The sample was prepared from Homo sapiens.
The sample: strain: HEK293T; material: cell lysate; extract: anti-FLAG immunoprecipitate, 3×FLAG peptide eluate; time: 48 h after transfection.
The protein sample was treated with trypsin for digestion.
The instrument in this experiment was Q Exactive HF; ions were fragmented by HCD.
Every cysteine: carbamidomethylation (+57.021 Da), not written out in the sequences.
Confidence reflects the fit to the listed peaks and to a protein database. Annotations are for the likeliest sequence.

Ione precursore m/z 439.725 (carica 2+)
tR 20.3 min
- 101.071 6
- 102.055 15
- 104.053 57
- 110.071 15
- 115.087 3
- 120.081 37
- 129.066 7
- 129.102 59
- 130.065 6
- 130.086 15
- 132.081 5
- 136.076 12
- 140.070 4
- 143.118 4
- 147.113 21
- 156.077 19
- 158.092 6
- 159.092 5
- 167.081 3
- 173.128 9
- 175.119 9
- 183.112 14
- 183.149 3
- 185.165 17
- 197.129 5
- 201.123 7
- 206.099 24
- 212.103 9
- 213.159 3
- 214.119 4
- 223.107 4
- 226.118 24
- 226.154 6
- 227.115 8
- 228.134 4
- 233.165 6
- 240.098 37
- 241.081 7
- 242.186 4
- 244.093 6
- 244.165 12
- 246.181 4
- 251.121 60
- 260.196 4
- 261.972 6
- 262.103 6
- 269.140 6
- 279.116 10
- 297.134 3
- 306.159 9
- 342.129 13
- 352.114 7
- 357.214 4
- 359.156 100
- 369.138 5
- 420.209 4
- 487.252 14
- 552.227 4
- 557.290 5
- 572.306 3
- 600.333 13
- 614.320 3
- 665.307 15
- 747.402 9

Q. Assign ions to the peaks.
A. y2 262.103 | y3 359.156 | y4 487.252 | y5 600.333 | y6 747.402 | b2 279.116 | y2-H2O 244.093 | y3-NH3 342.129 | a2 251.121 | immonium Q 101.071 | immonium M 104.053 | immonium F 120.081

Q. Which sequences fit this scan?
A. MFLKPQD [firm]

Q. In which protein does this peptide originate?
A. M-phase phosphoprotein 6 (MPHOSPH6, Q99547), residues 154 to 160.

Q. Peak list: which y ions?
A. y2, y3, y4, y5 and y6.

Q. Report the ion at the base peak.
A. m/z 359.156 is labelled y3, which refers to the last 3 residues (PQD), charge 1+.

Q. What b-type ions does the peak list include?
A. b2.